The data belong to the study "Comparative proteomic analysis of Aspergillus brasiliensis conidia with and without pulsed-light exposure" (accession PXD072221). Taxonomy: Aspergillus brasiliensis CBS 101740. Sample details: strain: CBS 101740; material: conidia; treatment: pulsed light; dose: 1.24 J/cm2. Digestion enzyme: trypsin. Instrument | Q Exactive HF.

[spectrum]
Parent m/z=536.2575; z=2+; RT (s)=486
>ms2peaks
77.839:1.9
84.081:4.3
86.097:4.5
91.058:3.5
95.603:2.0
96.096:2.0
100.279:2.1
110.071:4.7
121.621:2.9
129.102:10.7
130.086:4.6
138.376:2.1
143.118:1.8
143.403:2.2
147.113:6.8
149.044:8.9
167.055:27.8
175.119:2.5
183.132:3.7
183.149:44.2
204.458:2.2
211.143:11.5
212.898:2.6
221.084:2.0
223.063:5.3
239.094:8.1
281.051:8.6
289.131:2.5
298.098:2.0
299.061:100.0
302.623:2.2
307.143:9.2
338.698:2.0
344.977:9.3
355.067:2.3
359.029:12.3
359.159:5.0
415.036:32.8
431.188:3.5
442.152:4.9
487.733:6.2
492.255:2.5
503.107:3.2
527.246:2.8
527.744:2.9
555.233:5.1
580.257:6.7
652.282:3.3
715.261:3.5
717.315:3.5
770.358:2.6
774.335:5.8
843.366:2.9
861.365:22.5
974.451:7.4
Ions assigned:
a2 183.149
y7 861.365
b2 211.143
y1-H2O 129.102
y2 307.143
y8 974.451
y1 147.113
y4 580.257
y8++ 487.733
y6 774.335
y5++ 359.159
internal SGHC(+57.02) 442.152
imm. H 110.071
y1-NH3 130.086
imm. L/I 86.097
imm. K-NH3 84.081
y5 717.315
y7++ 431.188
b6 652.282
y7-H2O 843.366
prec-NH3++ 527.744
prec-H2O++ 527.246
b5 492.255
y2-H2O 289.131
Top candidate: PLSGHC(+57.02)LC(+57.02)K
Conf.: high
PTMs: carbamidomethylation on C6 and carbamidomethylation on C8 | Elemental formula: C44H74N14O13S2 | Calculated monoisotopic mass: 1070.5001 Da | Precursor mass error: +0.3 ppm | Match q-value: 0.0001 | Source protein: CENP-V/GFA domain-containing protein (ASPBRDRAFT_131017, A0A1L9UD32) | Location: 2-10 | Species: Aspergillus brasiliensis